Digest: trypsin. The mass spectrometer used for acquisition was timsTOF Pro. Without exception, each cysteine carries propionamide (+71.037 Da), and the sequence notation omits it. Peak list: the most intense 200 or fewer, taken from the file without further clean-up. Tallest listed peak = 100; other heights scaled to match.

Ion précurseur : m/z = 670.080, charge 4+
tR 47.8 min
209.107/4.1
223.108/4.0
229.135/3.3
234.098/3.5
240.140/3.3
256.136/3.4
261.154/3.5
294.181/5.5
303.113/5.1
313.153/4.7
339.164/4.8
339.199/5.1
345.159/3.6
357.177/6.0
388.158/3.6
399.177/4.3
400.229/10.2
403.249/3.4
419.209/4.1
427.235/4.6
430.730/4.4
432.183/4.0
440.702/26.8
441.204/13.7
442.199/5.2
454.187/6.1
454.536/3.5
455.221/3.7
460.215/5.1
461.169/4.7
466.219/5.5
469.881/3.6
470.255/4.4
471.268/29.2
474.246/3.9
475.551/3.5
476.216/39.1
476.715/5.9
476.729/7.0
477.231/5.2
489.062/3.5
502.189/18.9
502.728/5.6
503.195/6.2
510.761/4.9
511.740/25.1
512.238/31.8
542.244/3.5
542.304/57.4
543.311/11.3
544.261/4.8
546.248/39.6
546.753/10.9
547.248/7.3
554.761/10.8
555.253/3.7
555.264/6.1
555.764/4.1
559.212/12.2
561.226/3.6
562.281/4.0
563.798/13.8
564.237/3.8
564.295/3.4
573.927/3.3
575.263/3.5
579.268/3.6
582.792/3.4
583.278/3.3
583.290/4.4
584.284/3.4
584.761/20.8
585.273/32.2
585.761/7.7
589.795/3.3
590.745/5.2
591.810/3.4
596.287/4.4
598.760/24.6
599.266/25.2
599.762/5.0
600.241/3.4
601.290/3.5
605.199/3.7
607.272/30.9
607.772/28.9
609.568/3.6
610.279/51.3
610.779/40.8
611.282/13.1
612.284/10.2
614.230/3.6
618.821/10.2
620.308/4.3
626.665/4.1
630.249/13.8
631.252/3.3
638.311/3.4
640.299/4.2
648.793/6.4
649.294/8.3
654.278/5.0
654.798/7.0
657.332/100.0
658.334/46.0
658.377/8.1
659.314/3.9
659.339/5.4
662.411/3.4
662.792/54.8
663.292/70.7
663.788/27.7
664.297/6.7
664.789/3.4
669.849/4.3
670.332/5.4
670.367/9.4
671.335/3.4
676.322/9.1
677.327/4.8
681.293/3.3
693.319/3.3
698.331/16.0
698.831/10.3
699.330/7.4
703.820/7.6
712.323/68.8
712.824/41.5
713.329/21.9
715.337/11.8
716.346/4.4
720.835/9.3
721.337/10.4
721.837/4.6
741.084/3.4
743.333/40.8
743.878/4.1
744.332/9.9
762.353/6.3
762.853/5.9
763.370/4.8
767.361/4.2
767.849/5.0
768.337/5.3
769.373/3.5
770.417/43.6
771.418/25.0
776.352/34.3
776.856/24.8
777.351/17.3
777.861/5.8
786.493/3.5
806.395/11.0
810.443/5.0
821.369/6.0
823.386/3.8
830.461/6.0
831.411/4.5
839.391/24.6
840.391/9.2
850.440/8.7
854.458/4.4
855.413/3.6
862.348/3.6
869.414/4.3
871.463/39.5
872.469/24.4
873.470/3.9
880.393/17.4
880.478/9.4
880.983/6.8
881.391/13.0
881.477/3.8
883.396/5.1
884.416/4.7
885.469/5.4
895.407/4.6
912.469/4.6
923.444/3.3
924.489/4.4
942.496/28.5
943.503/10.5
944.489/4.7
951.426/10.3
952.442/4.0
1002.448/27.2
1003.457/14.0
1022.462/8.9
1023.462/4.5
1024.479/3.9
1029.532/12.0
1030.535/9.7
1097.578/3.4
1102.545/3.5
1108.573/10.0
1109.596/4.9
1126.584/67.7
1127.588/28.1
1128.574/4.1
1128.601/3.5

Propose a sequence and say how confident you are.
RDDDGALHAACQVQPSATLDAAQPR
Estimated probability: 99%

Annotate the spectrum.
303.113 internal CQ, 313.153 internal QPS, 357.177 internal DGAL, 400.229 y_3, 427.235 y_8-H2O²⁺, 432.183 b_8-NH3²⁺, 440.702 b_8²⁺, 441.204 b_8²⁺ iso1, 442.199 b_12³⁺, 454.187 internal HAAC, 471.268 y_4, 476.216 b_9²⁺, 476.715 b_9²⁺ iso1, 502.189 b_4, 502.728 b_10-H2O²⁺, 503.195 b_4 iso1, 511.740 b_10²⁺, 512.238 b_10²⁺ iso1, 542.304 y_5, 543.311 y_5 iso1, 559.212 b_5, 563.798 y_11²⁺, 564.295 y_11²⁺ iso1, 579.268 b_16³⁺, 598.760 b_11²⁺, 599.266 b_11²⁺ iso1, 599.762 b_11²⁺ iso2, 618.821 y_12-H2O²⁺, 630.249 b_6, 631.252 b_6 iso1, 640.299 y_6-NH3, 654.278 b_12-NH3²⁺, 657.332 y_6, 658.334 y_6 iso1, 659.339 y_6 iso2, 662.792 b_12²⁺, 663.292 b_12²⁺ iso1, 663.788 b_12²⁺ iso2, 712.323 b_13²⁺, 712.824 b_13²⁺ iso1, 713.329 b_13²⁺ iso2, 715.337 a_7, 716.346 a_7 iso1, 743.333 b_7, 744.332 b_7 iso1, 770.417 y_7, 771.418 y_7 iso1, 776.352 b_14²⁺, 776.856 b_14²⁺ iso1, 777.351 b_14²⁺ iso2, 855.413 y_16-NH3²⁺, 871.463 y_8, 872.469 y_8 iso1, 873.470 y_8 iso2, 880.393 b_8, 881.391 b_8 iso1, 895.407 b_17-NH3²⁺, 924.489 y_9-H2O, 942.496 y_9, 943.503 y_9 iso1, 951.426 b_9, 1022.462 b_10, 1023.462 b_10 iso1, 1029.532 y_10, 1030.535 y_10 iso1, 1108.573 y_11-H2O, 1126.584 y_11, 1127.588 y_11 iso1, 1128.601 y_11 iso2

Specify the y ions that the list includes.
y3, y4, y5, y6, y7, y8, y9, y10 and y11.